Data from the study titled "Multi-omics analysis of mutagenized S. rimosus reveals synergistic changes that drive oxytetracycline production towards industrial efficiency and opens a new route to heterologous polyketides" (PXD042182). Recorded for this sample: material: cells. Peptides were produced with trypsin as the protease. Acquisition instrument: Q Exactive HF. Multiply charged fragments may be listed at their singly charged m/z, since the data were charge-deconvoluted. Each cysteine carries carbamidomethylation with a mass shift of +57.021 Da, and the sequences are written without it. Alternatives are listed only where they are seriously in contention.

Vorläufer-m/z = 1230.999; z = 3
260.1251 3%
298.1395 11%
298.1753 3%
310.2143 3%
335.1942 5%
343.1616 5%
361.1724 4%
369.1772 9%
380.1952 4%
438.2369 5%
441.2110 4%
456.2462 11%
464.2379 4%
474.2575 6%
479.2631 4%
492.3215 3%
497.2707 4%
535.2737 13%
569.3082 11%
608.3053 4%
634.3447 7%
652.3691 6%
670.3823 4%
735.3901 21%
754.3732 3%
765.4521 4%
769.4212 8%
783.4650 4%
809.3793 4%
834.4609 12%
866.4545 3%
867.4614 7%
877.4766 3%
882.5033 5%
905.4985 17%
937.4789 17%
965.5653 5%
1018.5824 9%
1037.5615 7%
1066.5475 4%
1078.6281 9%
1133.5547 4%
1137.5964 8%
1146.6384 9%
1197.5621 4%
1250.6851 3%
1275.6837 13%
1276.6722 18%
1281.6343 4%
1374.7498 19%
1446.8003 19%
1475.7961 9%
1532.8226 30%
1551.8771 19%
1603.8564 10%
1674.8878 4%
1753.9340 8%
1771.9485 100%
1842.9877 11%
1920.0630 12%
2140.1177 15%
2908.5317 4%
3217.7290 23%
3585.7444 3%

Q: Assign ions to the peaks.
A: {"y3": 335.19, "y4": 464.24, "y5": 535.27, "y6": 634.34, "y7": 735.39, "y8": 834.46, "y9": 905.50, "y10": 1018.58, "y11": 1146.64, "y12": 1275.68, "y13": 1374.75, "y14": 1475.80, "y15": 1532.82, "y16": 1603.86, "y17": 1674.89, "y18": 1771.95, "y19": 1842.99, "y22": 2140.12, "y30": 2908.53, "y33": 3217.73, "b5": 474.26, "b7": 670.38, "b8": 783.47, "b16": 1551.88, "b20": 1920.06, "y18-H2O": 1753.93, "y18-H2O 2+": 877.48, "b3-H2O": 298.18, "b5-H2O": 456.25, "b7-H2O": 652.37, "b8-H2O": 765.45, "b10-H2O": 965.57, "internal-TTG": 260.13, "internal-APE": 298.14, "internal-PVI": 310.21, "internal-TTGT": 361.17, "internal-AAPE": 369.18, "internal-PNSAA": 441.21, "internal-PAAGTV": 497.27}

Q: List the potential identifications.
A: {"ITTGTPVITVKPNSAAPEAAPAAGTVEQLAVTVAETSK": "firm"}

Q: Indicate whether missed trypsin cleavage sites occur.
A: Zero missed sites.

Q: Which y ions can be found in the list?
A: y3, y4, y5, y6, y7, y8, y9, y10, y11, y12, y13, y14, y15, y16, y17, y18, y19, y22, y30 and y33.